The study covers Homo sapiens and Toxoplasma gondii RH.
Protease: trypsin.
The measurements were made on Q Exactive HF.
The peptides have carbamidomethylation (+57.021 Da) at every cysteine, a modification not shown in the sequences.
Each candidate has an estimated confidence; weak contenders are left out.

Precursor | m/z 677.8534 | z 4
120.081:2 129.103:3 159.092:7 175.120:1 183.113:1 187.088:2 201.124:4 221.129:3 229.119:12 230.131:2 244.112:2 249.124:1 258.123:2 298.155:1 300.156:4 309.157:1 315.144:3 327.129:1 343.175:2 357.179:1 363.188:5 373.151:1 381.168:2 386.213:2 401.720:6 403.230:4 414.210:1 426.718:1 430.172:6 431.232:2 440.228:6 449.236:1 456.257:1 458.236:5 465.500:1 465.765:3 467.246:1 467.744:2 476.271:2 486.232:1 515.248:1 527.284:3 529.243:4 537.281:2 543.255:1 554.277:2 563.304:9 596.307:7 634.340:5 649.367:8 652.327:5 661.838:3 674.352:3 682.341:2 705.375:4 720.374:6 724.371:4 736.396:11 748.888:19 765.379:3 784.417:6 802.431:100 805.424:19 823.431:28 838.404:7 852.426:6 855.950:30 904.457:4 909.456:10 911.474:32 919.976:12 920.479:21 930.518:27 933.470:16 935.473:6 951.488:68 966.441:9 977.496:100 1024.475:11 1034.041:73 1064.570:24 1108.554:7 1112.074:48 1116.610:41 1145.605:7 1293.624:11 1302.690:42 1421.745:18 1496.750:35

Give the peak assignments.
ion	m/z
y8	802.431
y17++	977.496
y18++	1034.041
y20++	1112.074
y11	1302.690
y10	1116.610
y13	1496.750
y16-NH3++	911.474
y15++	855.950
y9	930.518
y16++ M+1	920.479
y14++	805.424
y13++	748.888
y12-H2O	1421.745
y16++	919.976
b2	229.119
y5	563.304
imm W	159.092
b20-NH3++	1108.554
internal-DAWG	430.172
y8-H2O	784.417
y8++	401.720
b8-H2O	852.426
y12++	720.374
a4	458.236
y3	363.188
y6	634.340
y7	705.375
b3	300.156
a2	201.124
y1-H2O	129.103
y9++	465.765
internal-PAASLS	527.284
internal-AWG	315.144
internal-AW	258.123
y4	476.271
internal-GHW	381.168
internal-WGV	343.175
y14+++	537.281
b5	543.255
internal-IDQ	357.179
b4	486.232
internal-WGVI	456.257
internal-AWGV	414.210
y6-NH3++	309.157
internal-DAW	373.151

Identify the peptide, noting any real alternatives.
IDAWGVIDQTIGHWWKPAASLSEK, 0.99

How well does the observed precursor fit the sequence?
The calculated m/z equals 677.8512; accordingly, the error equals +3.2 ppm.